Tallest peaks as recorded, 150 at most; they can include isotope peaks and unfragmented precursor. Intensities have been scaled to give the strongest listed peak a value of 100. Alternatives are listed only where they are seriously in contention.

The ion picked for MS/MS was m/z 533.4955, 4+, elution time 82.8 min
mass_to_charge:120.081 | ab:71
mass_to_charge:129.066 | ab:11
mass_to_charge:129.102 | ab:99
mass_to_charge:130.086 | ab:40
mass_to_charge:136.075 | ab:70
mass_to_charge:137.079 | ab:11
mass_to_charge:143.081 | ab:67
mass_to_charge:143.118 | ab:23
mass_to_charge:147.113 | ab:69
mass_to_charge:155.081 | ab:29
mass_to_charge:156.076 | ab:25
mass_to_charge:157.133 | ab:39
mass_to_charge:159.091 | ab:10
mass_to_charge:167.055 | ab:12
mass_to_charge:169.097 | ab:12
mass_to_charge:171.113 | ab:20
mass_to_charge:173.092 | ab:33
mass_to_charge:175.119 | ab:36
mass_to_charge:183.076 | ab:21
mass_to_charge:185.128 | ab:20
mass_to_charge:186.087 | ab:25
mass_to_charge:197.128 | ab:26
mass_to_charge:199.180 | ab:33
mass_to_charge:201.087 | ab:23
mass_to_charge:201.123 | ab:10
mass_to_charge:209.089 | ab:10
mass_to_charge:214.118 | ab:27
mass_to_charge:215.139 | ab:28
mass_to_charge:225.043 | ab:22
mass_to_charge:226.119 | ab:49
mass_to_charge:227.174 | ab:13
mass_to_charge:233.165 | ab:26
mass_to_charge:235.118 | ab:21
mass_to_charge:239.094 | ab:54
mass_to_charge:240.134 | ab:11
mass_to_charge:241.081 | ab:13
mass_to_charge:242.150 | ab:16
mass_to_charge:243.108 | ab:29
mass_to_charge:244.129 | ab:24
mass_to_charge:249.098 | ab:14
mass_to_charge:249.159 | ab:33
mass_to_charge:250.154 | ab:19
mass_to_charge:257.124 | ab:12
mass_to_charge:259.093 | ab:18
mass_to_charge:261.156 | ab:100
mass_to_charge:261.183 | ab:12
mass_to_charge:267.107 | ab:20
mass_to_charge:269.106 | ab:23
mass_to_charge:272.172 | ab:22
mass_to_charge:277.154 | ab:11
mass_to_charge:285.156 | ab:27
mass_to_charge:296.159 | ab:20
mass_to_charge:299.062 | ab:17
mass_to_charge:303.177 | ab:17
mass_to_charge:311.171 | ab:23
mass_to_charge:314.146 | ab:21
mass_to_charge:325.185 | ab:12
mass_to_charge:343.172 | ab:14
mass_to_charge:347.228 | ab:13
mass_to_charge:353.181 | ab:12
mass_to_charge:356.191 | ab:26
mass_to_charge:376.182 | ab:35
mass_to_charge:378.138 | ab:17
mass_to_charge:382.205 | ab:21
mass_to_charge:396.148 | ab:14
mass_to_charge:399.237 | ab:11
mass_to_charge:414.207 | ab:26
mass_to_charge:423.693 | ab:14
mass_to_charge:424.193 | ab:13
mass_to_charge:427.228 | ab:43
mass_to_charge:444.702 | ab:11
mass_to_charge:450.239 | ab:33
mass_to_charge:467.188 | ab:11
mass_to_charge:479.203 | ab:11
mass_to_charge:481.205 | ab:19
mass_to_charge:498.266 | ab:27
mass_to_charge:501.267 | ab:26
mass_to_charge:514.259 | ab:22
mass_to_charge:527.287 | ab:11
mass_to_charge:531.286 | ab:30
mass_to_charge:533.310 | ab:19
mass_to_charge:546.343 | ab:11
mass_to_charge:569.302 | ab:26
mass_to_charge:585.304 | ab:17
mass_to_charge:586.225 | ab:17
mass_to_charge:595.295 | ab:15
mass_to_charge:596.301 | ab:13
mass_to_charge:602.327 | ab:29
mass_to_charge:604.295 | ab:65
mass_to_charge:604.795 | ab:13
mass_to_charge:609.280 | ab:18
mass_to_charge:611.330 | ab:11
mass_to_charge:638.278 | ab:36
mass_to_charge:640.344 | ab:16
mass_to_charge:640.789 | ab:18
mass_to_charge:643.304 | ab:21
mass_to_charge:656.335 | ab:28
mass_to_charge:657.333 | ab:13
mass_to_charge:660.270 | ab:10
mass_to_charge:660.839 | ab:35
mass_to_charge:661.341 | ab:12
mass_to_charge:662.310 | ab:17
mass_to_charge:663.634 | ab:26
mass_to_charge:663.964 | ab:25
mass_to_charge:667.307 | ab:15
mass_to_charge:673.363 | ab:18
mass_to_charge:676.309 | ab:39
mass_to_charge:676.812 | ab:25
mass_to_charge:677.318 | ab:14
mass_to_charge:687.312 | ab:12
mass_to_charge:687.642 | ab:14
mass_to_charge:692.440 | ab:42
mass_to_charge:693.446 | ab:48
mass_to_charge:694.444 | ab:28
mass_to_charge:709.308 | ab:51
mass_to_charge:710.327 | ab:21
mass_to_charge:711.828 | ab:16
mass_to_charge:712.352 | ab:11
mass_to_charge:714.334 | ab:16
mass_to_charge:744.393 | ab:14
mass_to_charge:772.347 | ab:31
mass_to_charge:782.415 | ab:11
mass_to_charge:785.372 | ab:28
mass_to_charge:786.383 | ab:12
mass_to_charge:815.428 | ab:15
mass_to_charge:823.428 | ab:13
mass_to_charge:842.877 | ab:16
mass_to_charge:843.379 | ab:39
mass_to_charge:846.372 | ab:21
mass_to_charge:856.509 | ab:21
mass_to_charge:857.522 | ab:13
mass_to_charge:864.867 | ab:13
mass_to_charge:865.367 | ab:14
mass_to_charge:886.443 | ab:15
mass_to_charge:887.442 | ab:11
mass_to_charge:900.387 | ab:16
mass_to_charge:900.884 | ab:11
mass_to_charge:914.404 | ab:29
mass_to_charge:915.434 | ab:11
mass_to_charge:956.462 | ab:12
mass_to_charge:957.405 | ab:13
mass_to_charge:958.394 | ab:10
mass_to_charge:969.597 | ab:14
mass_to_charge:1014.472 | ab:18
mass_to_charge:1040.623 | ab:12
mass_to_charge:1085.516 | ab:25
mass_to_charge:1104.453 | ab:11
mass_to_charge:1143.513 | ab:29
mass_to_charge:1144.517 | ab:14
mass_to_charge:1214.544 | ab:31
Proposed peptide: AADRLEEEIEEHAFDDNK
Probability: 99%
PTMs: none | Precursor error: +1.3 ppm | Bond coverage: 14 of 17 | Species: Homo sapiens | Precursor neutral mass: 2129.953 Da | Residues whose order the peaks leave open: D3-R4, F14-D15
Ion assignments: 261.156 y2, 129.102 y1-H2O, 120.081 immonium F, 147.113 y1, 143.081 b2, 709.308 y6, 130.086 y1-NH3, 638.278 y5, 376.182 y3, 785.372 b7, 656.335 b6, 663.634 y16^3, 414.207 b4, 663.964 y16^3+i, 244.129 y2-NH3, 514.259 b9^2, 846.372 y7, 643.304 b11^2, 609.280 y10^2, 378.138 internal EEH-H2O, 711.828 b12^2, 343.172 internal ADR, 396.148 internal EEH, 687.642 y17^3+i, 423.693 y7^2, 657.333 b6+i, 957.405 y8-H2O, 424.193 y7^2+i, 687.312 y17^3, 527.287 b5, 1104.453 y9, 479.203 y8-H2O^2, 467.188 internal EEHA, 399.237 internal RLE, 958.394 y8-NH3

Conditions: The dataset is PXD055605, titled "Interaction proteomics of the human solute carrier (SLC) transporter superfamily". The sample was prepared from Homo sapiens. Affinity purification–mass spectrometry map of protein interactors for about 400 human solute carrier transporters, each expressed as a doxycycline-inducible strep-HA-tagged bait in HEK 293 cells. This subset holds two biological replicate pulldowns of a single bait, SLC15A3. Protease: trypsin. Recorded with HCD fragmentation (instrument: Q Exactive).